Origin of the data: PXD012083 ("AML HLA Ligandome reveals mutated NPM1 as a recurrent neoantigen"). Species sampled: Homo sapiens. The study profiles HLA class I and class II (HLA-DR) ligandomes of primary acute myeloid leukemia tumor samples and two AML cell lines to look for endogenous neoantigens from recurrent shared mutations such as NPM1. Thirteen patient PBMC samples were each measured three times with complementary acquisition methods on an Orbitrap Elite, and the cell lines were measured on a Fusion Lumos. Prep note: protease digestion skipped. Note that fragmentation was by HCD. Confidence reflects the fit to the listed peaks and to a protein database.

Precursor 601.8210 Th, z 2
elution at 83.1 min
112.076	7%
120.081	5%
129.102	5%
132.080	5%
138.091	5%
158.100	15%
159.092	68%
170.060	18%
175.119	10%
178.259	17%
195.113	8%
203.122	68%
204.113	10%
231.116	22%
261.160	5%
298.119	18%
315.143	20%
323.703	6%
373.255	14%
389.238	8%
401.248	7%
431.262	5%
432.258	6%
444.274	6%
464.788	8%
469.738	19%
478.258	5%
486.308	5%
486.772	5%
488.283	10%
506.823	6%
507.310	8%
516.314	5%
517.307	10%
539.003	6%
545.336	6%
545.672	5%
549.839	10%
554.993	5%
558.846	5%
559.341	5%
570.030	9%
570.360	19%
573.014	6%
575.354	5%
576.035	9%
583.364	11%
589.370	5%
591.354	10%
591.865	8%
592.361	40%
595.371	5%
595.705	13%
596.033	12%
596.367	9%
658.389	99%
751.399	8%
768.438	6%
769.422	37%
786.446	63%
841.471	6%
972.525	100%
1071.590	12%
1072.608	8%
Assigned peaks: {"175.119": "y1 +R", "373.255": "y3 +VV", "488.283": "y4 +D", "658.389": "y6 +GL", "786.446": "y7 +Q", "972.525": "y8 +W", "486.772": "y8²⁺", "1071.590": "y9 +V", "231.116": "b2 +MV", "768.438": "y7-H2O", "769.422": "y7-NH3", "478.258": "y8-NH3²⁺", "203.122": "a2", "315.143": "int(WQ)", "159.092": "immonium W"}
Ranked matches:
1) MVWQGLDVVR | 99%
Chemical formula: C54H87N15O14S | Calculated monoisotopic mass: 1201.6278 Da | Precursor error: -0.3 ppm | Intensity explained: 55% | Bonds covered: 7 of 9 | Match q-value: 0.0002 | Source protein: Nucleoside diphosphate kinase 3 (NME3, Q13232) | Residues: 93-102 | Stretches of unproven order: G5-L6